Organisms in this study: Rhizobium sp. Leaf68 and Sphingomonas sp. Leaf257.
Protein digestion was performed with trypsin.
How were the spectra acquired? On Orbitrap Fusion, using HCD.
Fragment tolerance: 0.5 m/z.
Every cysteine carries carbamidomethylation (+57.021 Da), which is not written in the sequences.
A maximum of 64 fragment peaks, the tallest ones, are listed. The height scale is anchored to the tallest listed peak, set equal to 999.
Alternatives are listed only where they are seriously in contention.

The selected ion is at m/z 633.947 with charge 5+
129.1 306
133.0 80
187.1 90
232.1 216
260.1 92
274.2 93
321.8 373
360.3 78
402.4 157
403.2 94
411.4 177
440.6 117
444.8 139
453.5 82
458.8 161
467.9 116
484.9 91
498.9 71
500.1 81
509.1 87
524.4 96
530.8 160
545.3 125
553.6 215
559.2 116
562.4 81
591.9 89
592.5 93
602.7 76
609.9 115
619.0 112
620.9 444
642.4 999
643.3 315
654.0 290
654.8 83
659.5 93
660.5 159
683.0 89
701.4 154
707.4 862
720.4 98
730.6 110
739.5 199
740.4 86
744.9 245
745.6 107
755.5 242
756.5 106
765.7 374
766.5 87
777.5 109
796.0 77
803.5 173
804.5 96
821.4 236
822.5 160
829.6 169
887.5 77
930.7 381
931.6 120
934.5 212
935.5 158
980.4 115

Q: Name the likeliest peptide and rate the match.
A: FRVPYGTLLCVSDKPLHGELKLPGQANR, 0.99

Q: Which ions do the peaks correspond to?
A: [(642.4, "y6"), (707.4, "y19^3"), (620.9, "y17^3"), (930.7, "y17^2"), (765.7, "y14^2"), (321.8, "y6^2"), (643.3, "y6 isotope"), (654.0, "b11^2 or y18^3"), (755.5, "y7"), (821.4, "b7"), (553.6, "y15^3"), (934.5, "b8"), (411.4, "b7^2"), (803.5, "b7-H2O"), (829.6, "y15^2"), (822.5, "b7 isotope"), (660.5, "y12^2"), (935.5, "b8 isotope"), (545.3, "y5"), (467.9, "b8^2"), (980.4, "y18^2"), (756.5, "y7 isotope"), (720.4, "b6"), (524.4, "b9^2"), (804.5, "b7-H2O isotope"), (591.9, "y16^3 or y11^2"), (360.3, "y3"), (498.9, "y9^2")]

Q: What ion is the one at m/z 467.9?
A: The ion at m/z 467.9 is b8^2, corresponding to the first 8 residues (FRVPYGTL), charge 2+.